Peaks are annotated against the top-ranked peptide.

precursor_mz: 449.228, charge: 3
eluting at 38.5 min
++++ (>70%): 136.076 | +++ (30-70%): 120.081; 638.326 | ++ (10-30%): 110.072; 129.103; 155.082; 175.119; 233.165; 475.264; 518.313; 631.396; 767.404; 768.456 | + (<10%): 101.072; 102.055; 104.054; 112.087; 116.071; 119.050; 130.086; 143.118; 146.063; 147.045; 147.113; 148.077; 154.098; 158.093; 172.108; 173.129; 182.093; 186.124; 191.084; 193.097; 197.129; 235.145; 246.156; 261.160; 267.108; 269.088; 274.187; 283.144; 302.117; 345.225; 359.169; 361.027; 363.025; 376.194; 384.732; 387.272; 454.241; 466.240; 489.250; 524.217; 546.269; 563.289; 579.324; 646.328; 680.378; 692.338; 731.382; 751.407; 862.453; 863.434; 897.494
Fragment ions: y1 +R = 175.119, y2 +V = 274.187, y3 +L = 387.272, y4 +M = 518.313, y5 +L = 631.396, y6 +H = 768.456, y6^2 = 384.732, y7 +E = 897.494, y1-NH3 = 158.093, a2 = 193.097, imm(E) = 102.055, imm(M) = 104.054, imm(H) = 110.072, imm(R-NH3) = 112.087, imm(Y) = 136.076
First choice: YGNNEHLMLVR - 99%
Molecular formula: C58H92N18O17S
Bond coverage: 7 of 10
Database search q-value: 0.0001
Residues the ladder does not order: Y1-N4

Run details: Peptides were produced with trypsin as the protease. Acquisition: HCD on Q Exactive.